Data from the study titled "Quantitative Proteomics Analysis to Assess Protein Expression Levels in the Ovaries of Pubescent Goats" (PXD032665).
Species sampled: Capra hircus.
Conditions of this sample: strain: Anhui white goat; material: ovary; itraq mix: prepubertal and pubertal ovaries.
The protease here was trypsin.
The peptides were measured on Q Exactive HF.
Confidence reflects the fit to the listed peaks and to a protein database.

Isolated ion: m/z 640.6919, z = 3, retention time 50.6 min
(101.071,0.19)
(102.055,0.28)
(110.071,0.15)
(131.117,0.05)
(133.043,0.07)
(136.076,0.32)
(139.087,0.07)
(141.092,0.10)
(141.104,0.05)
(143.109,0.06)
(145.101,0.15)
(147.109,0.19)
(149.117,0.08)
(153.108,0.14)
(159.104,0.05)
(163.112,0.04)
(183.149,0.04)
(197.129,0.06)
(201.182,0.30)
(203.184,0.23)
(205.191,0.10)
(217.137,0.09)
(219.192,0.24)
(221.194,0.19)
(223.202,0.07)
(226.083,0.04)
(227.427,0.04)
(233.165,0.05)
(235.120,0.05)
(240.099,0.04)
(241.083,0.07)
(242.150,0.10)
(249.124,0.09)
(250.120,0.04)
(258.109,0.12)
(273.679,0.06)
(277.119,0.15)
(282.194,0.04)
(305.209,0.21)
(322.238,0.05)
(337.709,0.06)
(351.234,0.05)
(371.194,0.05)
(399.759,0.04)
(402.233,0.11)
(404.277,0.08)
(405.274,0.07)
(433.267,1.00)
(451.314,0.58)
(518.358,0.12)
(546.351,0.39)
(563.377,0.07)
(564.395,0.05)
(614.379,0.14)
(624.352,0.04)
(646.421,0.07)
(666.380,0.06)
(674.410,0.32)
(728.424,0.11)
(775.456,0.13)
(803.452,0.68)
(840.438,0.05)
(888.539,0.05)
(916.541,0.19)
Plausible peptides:
1. (+304.21)-QLQEIFENYK(+304.21) 0.99
Modifications: an iTRAQ 8-plex tag on the N-terminus and an iTRAQ 8-plex tag on K10
Monoisotopic mass: 1919.0614 Da
Order not shown by the fragments: F6-E7
Matched peaks:
101.071: imm(Q)
102.055: imm(E)
136.076: imm(Y)
240.099: internal QE-H2O
242.150: internal LQ
249.124: internal FE-CO
258.109: internal QE
277.119: internal FE
305.209: intact tag
371.194: internal LQE
405.274: a1
433.267: b1
451.314: y1
518.358: a2
546.351: b2
614.379: y2
646.421: a3
674.410: b3
728.424: y3
775.456: a4
803.452: b4
840.438: y4-NH3
888.539: a5
916.541: b5